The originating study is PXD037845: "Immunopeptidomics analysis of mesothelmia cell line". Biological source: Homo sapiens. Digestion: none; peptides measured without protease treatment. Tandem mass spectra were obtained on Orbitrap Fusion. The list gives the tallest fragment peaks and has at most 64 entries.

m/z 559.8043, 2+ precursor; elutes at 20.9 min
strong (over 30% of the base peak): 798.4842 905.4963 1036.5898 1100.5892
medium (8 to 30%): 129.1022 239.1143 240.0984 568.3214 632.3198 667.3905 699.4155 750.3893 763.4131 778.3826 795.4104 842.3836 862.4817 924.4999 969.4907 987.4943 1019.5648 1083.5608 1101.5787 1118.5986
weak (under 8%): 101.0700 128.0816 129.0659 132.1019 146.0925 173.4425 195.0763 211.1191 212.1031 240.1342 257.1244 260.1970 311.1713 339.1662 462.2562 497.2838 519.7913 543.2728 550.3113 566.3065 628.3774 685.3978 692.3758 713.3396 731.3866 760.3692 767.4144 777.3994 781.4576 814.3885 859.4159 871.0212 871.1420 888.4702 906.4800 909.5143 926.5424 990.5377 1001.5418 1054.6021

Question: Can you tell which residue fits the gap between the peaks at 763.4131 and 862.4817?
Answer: They sit 99.0686 apart, and that matches valine (V) (residue mass 99.0684).

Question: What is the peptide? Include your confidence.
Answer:
* QQVARM[Oxidation]EKL (0.99)

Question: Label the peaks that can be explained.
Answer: 101.0700 (a1), 132.1019 (y1), 239.1143 (b2-H2O), 240.0984 (b2-NH3), 257.1244 (b2), 260.1970 (y2), 339.1662 (b3-NH3), 566.3065 (b5-NH3), 628.3774 (y5-CH4SO), 692.3758 (y5), 699.4155 (y6-CH4SO), 713.3396 (b6-NH3), 763.4131 (y6), 795.4104 (b7-CH4SO), 798.4842 (y7-CH4SO), 842.3836 (b7-NH3), 859.4159 (b7), 862.4817 (y7), 926.5424 (y8-CH4SO), 969.4907 (b8-H2O), 990.5377 (y8), 1118.5986 (precursor)

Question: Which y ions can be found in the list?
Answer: y1, y2, y5, y6, y7 and y8.